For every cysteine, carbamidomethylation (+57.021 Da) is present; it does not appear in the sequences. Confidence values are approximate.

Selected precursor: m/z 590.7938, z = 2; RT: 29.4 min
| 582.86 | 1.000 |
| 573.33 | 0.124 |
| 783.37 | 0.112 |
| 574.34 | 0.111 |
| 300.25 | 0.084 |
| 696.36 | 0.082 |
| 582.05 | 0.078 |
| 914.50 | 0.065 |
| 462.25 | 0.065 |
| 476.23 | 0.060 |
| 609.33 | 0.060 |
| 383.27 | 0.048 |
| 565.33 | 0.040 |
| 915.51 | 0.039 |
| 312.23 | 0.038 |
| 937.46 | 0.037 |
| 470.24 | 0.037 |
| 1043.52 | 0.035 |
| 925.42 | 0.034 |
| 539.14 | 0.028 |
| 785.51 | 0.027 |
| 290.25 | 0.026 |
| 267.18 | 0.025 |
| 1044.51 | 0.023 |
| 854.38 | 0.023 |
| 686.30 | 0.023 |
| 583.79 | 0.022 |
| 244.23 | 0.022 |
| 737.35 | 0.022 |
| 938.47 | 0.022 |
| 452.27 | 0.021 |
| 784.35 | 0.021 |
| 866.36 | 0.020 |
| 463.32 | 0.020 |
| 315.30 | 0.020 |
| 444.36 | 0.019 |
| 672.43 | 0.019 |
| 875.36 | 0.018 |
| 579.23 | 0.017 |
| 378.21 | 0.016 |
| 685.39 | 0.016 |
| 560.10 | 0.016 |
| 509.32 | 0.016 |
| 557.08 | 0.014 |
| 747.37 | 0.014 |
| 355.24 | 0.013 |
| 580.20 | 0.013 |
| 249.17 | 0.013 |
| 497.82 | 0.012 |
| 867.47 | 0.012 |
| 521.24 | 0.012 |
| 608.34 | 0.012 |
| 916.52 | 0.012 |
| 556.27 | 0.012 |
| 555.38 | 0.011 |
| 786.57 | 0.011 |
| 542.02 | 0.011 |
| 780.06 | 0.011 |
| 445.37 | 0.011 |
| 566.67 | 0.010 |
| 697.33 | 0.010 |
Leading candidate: HEELVEEAPK
Conf.: 0.99
Mods: none; Molecular formula: C51H81N13O19; Calculated monoisotopic mass: 1179.5772 Da; Error: -3.5 ppm; Explained intensity: 18%; Backbone bonds with an ion: 7 of 9; Neutral mass: 1179.573 Da; Residues whose order the peaks leave open: L4-V5, P9-K10
Peak identities: 244.23 = y2, 267.18 = b2, 315.30 = y3, 573.33 = y5, 608.34 = b5, 737.35 = b6, 785.51 = y7, 786.57 = y7 isotope, 866.36 = b7, 867.47 = b7 isotope, 914.50 = y8, 915.51 = y8 isotope, 937.46 = b8, 938.47 = b8 isotope, 1043.52 = y9, 1044.51 = y9 isotope

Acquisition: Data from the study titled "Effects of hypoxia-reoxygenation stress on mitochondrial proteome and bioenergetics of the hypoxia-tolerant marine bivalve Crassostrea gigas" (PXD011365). organism=Magallana gigas. Protein cleavage by trypsin. The fragments were produced by CID. Low-resolution MS/MS; allow 0.5 m/z on fragment masses.